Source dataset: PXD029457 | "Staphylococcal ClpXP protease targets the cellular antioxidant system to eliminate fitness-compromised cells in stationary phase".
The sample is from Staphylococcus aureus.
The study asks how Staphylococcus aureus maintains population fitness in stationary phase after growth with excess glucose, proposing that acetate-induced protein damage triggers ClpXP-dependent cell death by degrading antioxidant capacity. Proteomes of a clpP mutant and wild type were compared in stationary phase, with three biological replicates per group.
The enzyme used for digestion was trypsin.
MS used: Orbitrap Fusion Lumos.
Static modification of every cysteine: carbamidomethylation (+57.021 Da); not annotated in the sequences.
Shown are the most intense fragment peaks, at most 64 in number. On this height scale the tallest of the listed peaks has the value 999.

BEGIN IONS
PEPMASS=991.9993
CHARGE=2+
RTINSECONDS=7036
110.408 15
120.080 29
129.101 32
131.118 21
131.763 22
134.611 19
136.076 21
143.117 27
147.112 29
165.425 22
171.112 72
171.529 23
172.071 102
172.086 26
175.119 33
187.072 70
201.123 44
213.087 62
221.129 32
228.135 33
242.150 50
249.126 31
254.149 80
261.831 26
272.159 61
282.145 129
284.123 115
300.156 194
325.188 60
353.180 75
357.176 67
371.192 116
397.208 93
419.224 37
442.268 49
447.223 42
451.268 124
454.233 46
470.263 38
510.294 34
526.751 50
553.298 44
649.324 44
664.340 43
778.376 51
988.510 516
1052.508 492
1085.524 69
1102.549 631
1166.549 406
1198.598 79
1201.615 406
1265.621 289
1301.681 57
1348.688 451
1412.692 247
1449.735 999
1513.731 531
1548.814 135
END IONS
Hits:
  EGIAVTFVNPIEM(ox)DYIR	near certain, 99%
Chemical formula: C89H139N21O28S
Calculated monoisotopic mass: 1981.9819 Da
Error: +1.1 ppm
Bonds covered: 10 of 16
From protein: DEAD-box ATP-dependent RNA helicase CshA (cshA, Q99SH6)
Location: 337-353
Protein's organism: Staphylococcus aureus
Neutral mass: 1981.984 Da
Peak identities: 120.080 imm F | 136.076 imm Y | 175.119 y1+ | 187.072 b2+ | 242.150 internal GIA | 272.159 a3+ | 282.145 b3-H2O+ | 300.156 b3+ | 325.188 internal NPI | 353.180 b4-H2O+ | 371.192 b4+ | 442.268 a5+ | 451.268 y3+ | 454.233 internal NPIE | 470.263 b5+ | 526.751 y8++ | 553.298 b6-H2O+ | 778.376 y6-CH4SO+ | 988.510 y8-CH4SO+ | 1052.508 y8+ | 1102.549 y9-CH4SO+ | 1166.549 y9+ | 1201.615 y10-CH4SO+ | 1265.621 y10+ | 1348.688 y11-CH4SO+ | 1412.692 y11+ | 1449.735 y12-CH4SO+ | 1513.731 y12+ | 1548.814 y13-CH4SO+